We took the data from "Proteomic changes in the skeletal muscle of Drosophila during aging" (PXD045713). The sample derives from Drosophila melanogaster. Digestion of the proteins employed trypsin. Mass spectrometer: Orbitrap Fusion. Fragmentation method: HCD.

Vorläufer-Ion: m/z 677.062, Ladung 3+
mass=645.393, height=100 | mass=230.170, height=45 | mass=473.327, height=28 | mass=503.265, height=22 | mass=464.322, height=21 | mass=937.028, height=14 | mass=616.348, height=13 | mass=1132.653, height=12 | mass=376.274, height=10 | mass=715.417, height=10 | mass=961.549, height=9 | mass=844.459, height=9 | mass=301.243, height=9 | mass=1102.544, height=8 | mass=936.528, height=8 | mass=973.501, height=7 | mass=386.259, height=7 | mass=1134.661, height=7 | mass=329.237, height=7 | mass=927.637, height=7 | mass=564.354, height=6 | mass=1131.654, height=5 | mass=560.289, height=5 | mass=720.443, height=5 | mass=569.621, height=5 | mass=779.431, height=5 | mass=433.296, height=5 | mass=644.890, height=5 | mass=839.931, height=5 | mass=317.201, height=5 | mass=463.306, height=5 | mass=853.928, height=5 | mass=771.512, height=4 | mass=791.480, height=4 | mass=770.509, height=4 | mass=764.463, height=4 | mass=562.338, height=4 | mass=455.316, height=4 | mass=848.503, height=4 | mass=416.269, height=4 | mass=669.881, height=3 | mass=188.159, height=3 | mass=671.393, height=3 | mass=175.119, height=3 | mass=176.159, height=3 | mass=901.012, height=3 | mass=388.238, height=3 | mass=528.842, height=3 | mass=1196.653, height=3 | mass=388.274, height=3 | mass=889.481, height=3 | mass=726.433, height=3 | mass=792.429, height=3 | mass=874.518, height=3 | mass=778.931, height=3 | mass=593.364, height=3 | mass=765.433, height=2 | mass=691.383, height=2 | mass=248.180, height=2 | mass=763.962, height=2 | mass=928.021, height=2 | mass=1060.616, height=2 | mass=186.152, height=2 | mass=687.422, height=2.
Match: [TMT6plex]-SADLVEEEPK[TMT6plex]PK[TMT6plex], 99%
Elemental formula: C82[13C]12H156N17[15N]3O28 | Calculated mass: 2028.1712 Da | Explained intensity: 41% | Backbone bonds with an ion: 10 of 11 | From protein: Protein hook (hook, Q24185) | Residues: 610-621 | Species: Drosophila melanogaster | Measured neutral mass: 2028.164 Da
Peak annotations: 230.170 = whole tag | 317.201 = b1 | 376.274 = y1 | 388.238 = b2 | 455.316 = y2-H2O | 464.322 = y4++ | 473.327 = y2 | 503.265 = b3 | 528.842 = y5++ | 593.364 = y6++ | 616.348 = b4 | 671.393 = parent-NH3+++ | 687.422 = a5 | 715.417 = b5 | 763.962 = y9++ | 764.463 = y9++ iso1 | 778.931 = b10++ | 844.459 = b6 | 927.637 = y4 | 973.501 = b7 | 1102.544 = b8